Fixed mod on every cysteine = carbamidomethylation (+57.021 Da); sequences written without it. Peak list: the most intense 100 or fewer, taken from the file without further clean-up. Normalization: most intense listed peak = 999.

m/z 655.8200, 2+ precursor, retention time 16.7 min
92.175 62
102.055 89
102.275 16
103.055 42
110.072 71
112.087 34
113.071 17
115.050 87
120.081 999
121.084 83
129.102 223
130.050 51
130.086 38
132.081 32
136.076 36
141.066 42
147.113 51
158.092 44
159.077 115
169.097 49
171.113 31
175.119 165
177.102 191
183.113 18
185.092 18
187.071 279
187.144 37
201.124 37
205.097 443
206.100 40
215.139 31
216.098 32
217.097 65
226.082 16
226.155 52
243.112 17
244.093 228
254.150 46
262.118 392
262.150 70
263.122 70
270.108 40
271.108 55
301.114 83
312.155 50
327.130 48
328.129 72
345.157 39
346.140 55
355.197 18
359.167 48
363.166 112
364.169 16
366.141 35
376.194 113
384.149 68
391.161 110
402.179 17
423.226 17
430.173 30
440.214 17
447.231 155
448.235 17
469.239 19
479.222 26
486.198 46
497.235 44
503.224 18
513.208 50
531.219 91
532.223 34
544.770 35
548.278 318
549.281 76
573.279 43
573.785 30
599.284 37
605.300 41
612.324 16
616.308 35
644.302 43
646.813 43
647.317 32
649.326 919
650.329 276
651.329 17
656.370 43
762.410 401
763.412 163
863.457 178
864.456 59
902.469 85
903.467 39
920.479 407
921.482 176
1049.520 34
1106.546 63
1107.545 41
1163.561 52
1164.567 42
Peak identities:
mz,ion
120.08,F immonium
649.33,y6
205.10,b2
920.48,y9
762.41,y7
262.12,b3
548.28,y5
187.07,int(GE)
650.33,y6 13C
244.09,int(GGE)
177.10,a2
863.46,y8
921.48,y9 13C
175.12,y1
763.41,y7 13C
447.23,y4
159.08,int(GT)
376.19,y3
363.17,a4
391.16,b4
531.22,b6-18
102.06,E immonium
115.05,int(GG)
902.47,y9-18
301.11,int(GGEG)
121.08,F immonium 13C
549.28,y5 13C
263.12,b3 13C
262.15,y2
1106.55,y11
864.46,y8 13C
1163.56,y12
359.17,y3-17
158.09,y1-17
573.28,y12-18^2+
644.30,b7-18
646.81,p-18^2+
1164.57,y12 13C
141.07,int(GT-18)
1107.55,y11 13C
206.10,b2 13C
903.47,y9-18 13C
187.14,int(TI-28)
544.77,y11-18^2+
532.22,b6-18 13C
1049.52,y10
112.09,R-17 immonium
647.32,p-18^2+ 13C
215.14,int(TI)
573.79,y12-18^2+ 13C
430.17,b5-18
423.23,y8-18^2+
448.24,y4 13C
651.33,y6 13C2
226.08,int(GGE-18)
364.17,a4 13C
ID: FGGEGTITTANSR
Match confidence: 99%
Modified residues: none; Calculated mass: 1309.6262 Da; Share of listed intensity explained: 81%; Organism: Aliivibrio salmonicida

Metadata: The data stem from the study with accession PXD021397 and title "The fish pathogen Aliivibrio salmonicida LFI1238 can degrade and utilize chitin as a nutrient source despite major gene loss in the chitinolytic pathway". Organism: Aliivibrio salmonicida LFI1238. Cultures in minimal medium with 1% beta-chitin harvested at mid-exponential phase; supernatant, pellet and chitin-bound fractions; BugBuster lysis, TCA precipitation, short SDS-gel cleanup, in-gel trypsin digestion, C18 ZipTip; label-free LC-MS/MS on Q Exactive. The sample: strain: LFI1238; medium: minimal medium with 1% beta-chitin as sole carbon source; time: mid-exponential phase. Proteins were cut into peptides with trypsin. For these measurements the instrument was Q Exactive and fragmentation was done by HCD.